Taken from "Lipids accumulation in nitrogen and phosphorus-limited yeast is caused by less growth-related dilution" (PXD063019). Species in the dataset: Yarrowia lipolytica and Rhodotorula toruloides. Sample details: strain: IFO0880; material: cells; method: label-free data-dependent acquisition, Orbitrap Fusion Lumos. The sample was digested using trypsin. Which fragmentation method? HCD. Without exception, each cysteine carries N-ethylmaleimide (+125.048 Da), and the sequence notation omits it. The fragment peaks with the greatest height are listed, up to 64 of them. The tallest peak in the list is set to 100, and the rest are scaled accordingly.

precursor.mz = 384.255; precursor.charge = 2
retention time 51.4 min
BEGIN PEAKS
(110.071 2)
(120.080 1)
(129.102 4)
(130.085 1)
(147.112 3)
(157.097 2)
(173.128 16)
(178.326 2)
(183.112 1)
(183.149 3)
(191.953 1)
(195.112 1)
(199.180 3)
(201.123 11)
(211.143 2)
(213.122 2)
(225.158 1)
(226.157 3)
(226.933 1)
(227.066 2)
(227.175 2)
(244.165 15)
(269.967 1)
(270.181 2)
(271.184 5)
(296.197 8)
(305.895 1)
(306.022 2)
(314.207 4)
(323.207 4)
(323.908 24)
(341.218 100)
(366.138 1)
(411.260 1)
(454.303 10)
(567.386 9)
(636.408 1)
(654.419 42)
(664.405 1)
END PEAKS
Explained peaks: y1 +K at 147.112, y2 +P at 244.165, y3 +P at 341.218, y4 +L at 454.303, y5 +L at 567.386, y6 +S at 654.419, b2 +IS at 201.123, b3 +L at 314.207, y1-H2O at 129.102, y1-NH3 at 130.085, y3-H2O at 323.207, y6-H2O at 636.408, b2-H2O at 183.112, b3-H2O at 296.197, a2 at 173.128, internal-LP-CO at 183.149, internal-PP at 195.112, internal-LL-CO at 199.180, internal-LP at 211.143, internal-LL at 227.175, internal-SLLP at 411.260
Top candidate: ISLLPPK (prob. 99%)
PTMs: none; Chemical formula: C37H66N8O9; Explained intensity: 81%; Bond coverage: 6 of 6; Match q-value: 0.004; Protein's organism: Rhodotorula toruloides; Observed mass: 766.495 Da